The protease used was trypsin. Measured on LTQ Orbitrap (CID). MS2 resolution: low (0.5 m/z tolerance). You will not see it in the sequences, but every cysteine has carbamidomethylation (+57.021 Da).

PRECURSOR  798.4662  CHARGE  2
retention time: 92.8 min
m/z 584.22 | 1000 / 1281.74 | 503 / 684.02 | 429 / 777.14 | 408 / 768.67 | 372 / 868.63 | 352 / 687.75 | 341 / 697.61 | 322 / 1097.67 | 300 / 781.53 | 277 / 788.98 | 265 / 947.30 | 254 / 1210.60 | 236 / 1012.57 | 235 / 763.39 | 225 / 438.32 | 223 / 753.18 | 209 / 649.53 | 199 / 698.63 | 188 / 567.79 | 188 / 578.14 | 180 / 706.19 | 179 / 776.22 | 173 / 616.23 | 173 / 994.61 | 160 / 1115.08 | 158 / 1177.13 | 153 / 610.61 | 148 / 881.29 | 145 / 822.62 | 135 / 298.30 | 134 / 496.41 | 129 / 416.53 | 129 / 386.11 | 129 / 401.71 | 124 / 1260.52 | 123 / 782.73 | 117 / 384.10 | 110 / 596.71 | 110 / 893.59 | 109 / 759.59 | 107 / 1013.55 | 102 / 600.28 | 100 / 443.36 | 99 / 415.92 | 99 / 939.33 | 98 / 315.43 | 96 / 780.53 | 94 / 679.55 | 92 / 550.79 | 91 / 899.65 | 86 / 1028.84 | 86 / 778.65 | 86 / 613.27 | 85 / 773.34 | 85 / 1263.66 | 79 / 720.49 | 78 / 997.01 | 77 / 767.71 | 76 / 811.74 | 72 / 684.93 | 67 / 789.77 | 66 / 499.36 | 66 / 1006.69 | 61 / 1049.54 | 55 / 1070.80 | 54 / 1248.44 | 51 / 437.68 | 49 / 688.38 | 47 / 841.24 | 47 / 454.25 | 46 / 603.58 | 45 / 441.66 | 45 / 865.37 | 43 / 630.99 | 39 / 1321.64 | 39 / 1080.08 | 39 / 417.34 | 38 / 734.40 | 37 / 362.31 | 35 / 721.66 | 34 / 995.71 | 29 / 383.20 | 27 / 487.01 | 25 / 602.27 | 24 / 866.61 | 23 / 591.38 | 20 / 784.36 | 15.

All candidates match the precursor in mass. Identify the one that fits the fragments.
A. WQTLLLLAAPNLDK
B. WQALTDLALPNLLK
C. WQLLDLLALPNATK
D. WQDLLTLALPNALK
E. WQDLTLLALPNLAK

B

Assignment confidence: confident, 99%
Annotation:
  584.22 y5
  1281.74 y12
  768.67 y7
  697.61 y6
  1097.67 y10
  1210.60 y11
  1012.57 b9
  698.63 y6 13C
  994.61 b9-H2O
  298.30 b2-NH3
  386.11 b3
  1013.55 b9 13C
  600.28 b5
  679.55 y6-H2O
  899.65 b8
  1263.66 y12-H2O
  499.36 b4
  995.71 b9-H2O 13C